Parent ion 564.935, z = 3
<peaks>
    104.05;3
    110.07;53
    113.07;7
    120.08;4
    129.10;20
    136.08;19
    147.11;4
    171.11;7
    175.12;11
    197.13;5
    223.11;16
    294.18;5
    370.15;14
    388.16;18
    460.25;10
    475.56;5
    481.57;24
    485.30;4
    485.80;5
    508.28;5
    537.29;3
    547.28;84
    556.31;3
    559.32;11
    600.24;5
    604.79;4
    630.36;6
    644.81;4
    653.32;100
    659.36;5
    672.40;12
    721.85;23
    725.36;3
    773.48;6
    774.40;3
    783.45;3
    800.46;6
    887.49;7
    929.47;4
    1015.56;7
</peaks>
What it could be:
1) SYHPDYRDGWQLR	0.99
Calculated mass: 1691.7805 Da | Explained intensity: 71% | Bond coverage: 6 of 12 | Protein: ADP-L-glycero-D-manno-heptose-6-epimerase (hldD, B2UQ57) | Species: Akkermansia muciniphila | Observed mass: 1691.783 Da | Order taken from the database: S1-Y2, Y6-D8, G9-L12
Peak identities:
m/z 175.12: y1
m/z 659.36: y5
m/z 547.28: y8++
m/z 604.79: y9++
m/z 653.32: y10++
m/z 721.85: y11++
m/z 481.57: y11+++
m/z 388.16: b3
m/z 600.24: b5
m/z 644.81: y10-NH3++
m/z 370.15: b3-H2O
m/z 223.11: a2
m/z 110.07: Imm-H
m/z 136.08: Imm-Y

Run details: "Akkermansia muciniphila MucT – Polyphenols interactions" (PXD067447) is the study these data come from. Sampled organism(s): Akkermansia muciniphila ATCC BAA-835. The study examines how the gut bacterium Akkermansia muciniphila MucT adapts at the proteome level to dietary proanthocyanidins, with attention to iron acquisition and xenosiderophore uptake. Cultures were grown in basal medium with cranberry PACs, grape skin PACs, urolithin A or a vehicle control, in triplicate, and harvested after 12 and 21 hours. Recorded for this sample: strain: MucT (ATCC BAA-835); material: cells; medium: basal medium; treatment: vehicle control; time: 21 h. Proteins were digested with trypsin. How were the spectra acquired? On Orbitrap Exploris 480, using HCD.